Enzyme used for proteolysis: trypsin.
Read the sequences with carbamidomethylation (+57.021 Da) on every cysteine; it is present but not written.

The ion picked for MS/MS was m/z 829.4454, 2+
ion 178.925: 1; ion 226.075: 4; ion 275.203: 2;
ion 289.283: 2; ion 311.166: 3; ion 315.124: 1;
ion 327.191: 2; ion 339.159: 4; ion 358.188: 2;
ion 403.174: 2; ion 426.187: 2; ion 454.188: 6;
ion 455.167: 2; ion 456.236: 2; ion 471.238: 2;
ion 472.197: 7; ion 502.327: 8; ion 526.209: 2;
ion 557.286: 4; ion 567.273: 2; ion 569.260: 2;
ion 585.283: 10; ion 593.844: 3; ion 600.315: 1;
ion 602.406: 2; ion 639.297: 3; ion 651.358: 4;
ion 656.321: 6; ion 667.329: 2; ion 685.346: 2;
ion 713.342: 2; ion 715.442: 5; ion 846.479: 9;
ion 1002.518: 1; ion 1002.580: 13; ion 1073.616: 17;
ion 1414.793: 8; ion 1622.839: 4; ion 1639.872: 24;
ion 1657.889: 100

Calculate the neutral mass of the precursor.
1656.876 Da, where the mass equals 2 times (m/z − 1.00728).

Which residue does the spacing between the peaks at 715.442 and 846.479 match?
The observed gap, 131.037, agrees with the residue mass of methionine (M), 131.040.

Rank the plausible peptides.
1. ENLDIAGVMNVLNKK, very high, 99%

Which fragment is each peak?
{"y2": 275.20, "y4": 502.33, "y6": 715.44, "y7": 846.48, "y9": 1002.58, "y10": 1073.62, "y11²⁺": 593.84, "y12²⁺": 651.36, "y13": 1414.79, "b4": 472.20, "b5": 585.28, "b6": 656.32, "b7": 713.34, "b3-H2O": 339.16, "b4-H2O": 454.19, "b4-NH3": 455.17, "b5-H2O": 567.27, "b6-NH3": 639.30, "a5": 557.29, "a7": 685.35, "precursor": 1657.89}